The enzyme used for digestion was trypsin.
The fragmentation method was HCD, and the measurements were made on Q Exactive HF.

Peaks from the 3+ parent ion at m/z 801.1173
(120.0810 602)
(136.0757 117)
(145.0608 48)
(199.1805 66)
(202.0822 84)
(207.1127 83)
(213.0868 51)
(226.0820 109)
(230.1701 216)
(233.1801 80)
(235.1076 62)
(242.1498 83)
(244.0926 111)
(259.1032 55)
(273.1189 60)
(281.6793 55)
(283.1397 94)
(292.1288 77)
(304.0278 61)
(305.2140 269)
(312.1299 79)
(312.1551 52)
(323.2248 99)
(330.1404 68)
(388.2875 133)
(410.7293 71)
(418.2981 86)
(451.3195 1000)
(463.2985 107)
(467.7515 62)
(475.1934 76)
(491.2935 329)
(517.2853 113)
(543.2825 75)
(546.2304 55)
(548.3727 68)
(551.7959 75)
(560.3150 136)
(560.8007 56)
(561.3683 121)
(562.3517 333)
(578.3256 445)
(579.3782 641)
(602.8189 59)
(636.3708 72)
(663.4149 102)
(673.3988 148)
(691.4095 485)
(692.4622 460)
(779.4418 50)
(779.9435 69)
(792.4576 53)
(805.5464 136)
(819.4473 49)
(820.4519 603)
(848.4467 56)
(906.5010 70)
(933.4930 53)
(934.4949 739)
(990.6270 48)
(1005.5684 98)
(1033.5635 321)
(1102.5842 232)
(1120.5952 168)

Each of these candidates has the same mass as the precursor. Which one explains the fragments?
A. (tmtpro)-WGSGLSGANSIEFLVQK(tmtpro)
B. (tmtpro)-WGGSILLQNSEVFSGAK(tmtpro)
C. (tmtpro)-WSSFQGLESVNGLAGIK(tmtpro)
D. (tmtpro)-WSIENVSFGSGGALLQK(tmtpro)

Final answer: D, (tmtpro)-WSIENVSFGSGGALLQK(tmtpro).

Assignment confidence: 99%
Marked peaks:
mz,ion
120.0810,immonium F
145.0608,internal-GS
202.0822,internal-GSG
207.1127,internal-SF-CO
226.0820,internal-EN-H2O
235.1076,internal-SF
242.1498,internal-LQ
244.0926,internal-EN
259.1032,internal-GSGG
273.1189,internal-SGGA
281.6793,y2-NH3^2+
292.1288,internal-SFG
305.2140,intact tag
451.3195,y1
463.2985,a1
491.2935,b1
560.3150,b2-H2O
561.3683,y2-H2O
562.3517,y2-NH3
578.3256,b2
579.3782,y2
663.4149,a3
673.3988,b3-H2O
691.4095,b3
692.4622,y3
792.4576,a4
805.5464,y4
820.4519,b4
906.5010,a5
934.4949,b5
990.6270,y7
1005.5684,a6
1033.5635,b6
1102.5842,b7-H2O
1120.5952,b7